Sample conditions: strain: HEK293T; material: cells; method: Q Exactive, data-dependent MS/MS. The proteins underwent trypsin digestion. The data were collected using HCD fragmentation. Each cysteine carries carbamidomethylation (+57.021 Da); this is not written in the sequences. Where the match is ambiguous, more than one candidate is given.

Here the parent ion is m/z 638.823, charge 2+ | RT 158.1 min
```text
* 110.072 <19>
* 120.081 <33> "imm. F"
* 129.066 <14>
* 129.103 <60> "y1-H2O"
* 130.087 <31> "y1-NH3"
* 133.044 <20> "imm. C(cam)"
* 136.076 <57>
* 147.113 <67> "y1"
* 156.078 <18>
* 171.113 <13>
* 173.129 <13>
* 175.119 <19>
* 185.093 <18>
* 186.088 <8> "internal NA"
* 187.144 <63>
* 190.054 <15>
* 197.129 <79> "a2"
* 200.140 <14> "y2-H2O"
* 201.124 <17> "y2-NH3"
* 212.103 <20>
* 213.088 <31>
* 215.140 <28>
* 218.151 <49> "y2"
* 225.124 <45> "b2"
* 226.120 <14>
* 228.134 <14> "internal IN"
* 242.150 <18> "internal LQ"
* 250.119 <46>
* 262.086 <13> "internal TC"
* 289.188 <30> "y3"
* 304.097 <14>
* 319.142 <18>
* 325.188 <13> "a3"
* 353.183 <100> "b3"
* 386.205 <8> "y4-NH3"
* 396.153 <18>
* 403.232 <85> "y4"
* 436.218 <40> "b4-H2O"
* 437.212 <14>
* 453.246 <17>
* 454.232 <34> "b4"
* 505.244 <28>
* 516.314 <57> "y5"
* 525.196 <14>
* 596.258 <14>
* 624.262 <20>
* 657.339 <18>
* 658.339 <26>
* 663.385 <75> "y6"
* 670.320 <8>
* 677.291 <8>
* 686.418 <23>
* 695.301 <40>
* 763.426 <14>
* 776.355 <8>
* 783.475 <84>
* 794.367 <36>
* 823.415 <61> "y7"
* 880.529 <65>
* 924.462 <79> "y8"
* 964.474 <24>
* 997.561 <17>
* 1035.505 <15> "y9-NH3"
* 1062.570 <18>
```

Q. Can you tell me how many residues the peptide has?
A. The peptide has 11 residues.

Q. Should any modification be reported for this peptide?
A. Yes (cyclisation to pyroglutamate on the N-terminus).

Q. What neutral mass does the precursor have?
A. 1275.631 Da = 2 × (m/z − 1.00728).

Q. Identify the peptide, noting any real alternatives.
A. [Gln->pyro-Glu]-QLQTCFINAAK
Confidence in the match: 99%